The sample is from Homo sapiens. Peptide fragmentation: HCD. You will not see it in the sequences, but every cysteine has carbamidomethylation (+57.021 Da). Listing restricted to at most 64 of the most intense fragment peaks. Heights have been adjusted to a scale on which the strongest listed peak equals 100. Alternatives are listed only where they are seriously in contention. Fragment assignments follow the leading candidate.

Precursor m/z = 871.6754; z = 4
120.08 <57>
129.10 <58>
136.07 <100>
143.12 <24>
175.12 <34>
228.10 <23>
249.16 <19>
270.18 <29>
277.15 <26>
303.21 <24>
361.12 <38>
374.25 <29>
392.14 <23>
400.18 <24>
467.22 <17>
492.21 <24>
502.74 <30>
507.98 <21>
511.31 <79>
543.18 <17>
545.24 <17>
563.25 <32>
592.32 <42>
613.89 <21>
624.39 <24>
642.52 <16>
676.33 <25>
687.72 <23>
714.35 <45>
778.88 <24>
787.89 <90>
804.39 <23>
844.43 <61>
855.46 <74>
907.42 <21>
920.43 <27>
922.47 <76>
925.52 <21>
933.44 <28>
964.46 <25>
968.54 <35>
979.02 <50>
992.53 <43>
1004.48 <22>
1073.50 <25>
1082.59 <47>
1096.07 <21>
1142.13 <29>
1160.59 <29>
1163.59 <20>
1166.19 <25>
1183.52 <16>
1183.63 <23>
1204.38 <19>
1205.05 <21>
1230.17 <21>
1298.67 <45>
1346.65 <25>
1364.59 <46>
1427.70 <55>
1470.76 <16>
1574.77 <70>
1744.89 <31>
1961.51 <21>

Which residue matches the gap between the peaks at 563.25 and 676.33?
The interval measures 113.08 and matches leucine or isoleucine (L/I), residue mass 113.08.

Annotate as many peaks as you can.
y1 at 175.12, y2 at 303.21, y3 at 374.25, y4 at 511.31, y5 at 624.39, y7 at 855.46, y8 at 968.54, y9 at 1082.59, y10 at 1183.63, y10++ at 592.32, y11 at 1298.67, y12 at 1427.70, y12++ at 714.35, y13 at 1574.77, y13++ at 787.89, y14++ at 844.43, y16++ at 922.47, y17++ at 979.02, y19++ at 1096.07, y20++ at 1160.59, b5 at 492.21, b6 at 563.25, b7 at 676.33, b8 at 804.39, b9 at 933.44, b10 at 1004.48, b13 at 1364.59, y13-H2O++ at 778.88, b3-H2O at 228.10, b6-H2O at 545.24, internal YL-CO at 249.16, internal LVG at 270.18, internal YL at 277.15, internal EAC at 361.12, internal FED at 392.14, imm F at 120.08, imm Y at 136.07

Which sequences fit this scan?
SSAVM(ox)ALQEACEAYLVGLFEDTNLCAIHAKR (confident)

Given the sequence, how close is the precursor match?
A theoretical m/z of 871.6731 puts the error at +2.7 ppm.

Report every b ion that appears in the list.
b5, b6, b7, b8, b9, b10 and b13.

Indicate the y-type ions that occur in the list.
y1, y2, y3, y4, y5, y7, y8, y9, y10, y11, y12, y13, y14, y16, y17, y19 and y20.